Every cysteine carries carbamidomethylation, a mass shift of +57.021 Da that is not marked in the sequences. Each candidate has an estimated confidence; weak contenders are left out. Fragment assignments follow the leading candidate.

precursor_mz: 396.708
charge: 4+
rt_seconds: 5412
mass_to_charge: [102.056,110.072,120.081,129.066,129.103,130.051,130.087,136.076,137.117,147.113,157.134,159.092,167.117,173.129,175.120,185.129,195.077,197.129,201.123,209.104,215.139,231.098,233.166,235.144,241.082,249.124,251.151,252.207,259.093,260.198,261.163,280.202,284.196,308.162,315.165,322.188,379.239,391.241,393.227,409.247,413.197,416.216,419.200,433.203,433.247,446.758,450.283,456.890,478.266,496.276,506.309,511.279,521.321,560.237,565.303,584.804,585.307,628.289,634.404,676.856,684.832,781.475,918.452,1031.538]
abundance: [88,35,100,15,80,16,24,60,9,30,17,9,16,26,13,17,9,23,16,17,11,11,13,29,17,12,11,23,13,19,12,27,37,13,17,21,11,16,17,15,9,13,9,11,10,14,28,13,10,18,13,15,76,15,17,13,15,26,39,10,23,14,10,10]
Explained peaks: {"y1 +K": 147.11, "y3 +FR": 450.28, "y4 +A": 521.32, "y4 2+": 261.16, "y5 +L": 634.40, "y6 +F": 781.48, "y6 2+": 391.24, "y9 2+ +EEE": 584.80, "b3 +KAD": 315.17, "b4 +T": 416.22, "y1-H2O": 129.10, "y1-NH3": 130.09, "y7-H2O 2+": 446.76, "y8-H2O 2+": 511.28, "immonium E": 102.06, "immonium F": 120.08, "y9 2+ iso1": 585.31}
Peptide matches: {"KADTEEEFLAFRK": "near certain, 99%"}
Modifications: none; Chemical formula: C71H110N18O23; Calculated monoisotopic mass: 1582.7991 Da; Matched intensity: 43%; Backbone bonds with an ion: 7 of 12; Source protein: Proliferation marker protein Ki-67 (MKI67, P46013); Organism: Homo sapiens; Order not fixed by the main ion series: K1-D3, F11-R12

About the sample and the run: Sampled organism(s): Homo sapiens. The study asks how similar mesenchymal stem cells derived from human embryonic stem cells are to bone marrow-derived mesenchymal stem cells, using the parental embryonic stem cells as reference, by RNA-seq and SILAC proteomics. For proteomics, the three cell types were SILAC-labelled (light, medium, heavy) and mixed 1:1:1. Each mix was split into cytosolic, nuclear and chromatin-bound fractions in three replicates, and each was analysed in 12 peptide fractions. The sample: material: cultured cells; method: SILAC triplex (light, medium, heavy), Q Exactive HCD DDA; mixed cell types: embryonic stem cells, embryonic stem cell-derived MSC, bone marrow-derived MSC; extract: nuclear protein fraction; fraction: 3. Proteins were subjected to digestion with trypsin. Fragmentation type: HCD.